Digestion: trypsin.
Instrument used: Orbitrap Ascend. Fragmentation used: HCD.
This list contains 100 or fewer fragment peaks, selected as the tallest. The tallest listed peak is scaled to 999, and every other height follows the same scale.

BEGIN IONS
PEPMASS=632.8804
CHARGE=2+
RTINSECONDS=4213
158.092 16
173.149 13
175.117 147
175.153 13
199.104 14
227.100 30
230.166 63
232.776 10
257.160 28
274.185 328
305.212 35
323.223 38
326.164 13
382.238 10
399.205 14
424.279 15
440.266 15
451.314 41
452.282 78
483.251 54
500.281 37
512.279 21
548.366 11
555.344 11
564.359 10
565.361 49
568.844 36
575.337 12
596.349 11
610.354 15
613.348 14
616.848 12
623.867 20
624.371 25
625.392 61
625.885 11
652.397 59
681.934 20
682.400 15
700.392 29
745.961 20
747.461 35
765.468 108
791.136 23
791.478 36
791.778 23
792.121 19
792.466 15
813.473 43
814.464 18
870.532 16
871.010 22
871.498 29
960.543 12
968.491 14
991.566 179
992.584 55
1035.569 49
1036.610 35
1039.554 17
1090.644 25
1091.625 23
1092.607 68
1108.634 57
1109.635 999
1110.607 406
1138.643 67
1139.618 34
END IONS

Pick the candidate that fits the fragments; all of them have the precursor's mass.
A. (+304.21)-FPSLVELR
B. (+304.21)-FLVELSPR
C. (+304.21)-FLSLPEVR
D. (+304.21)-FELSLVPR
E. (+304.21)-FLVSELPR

C ((+304.21)-FLSLPEVR).

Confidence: 99%
What each peak is:
175.117: y1
274.185: y2
500.281: y4
700.392: y6
813.473: y7
452.282: b1
565.361: b2
652.397: b3
765.468: b4
991.566: b6
1090.644: b7
158.092: y1-NH3
257.160: y2-NH3
483.251: y4-NH3
747.461: b4-H2O
424.279: a1
623.867: p-H2O²⁺
624.371: p-NH3²⁺
305.212: cleaved tag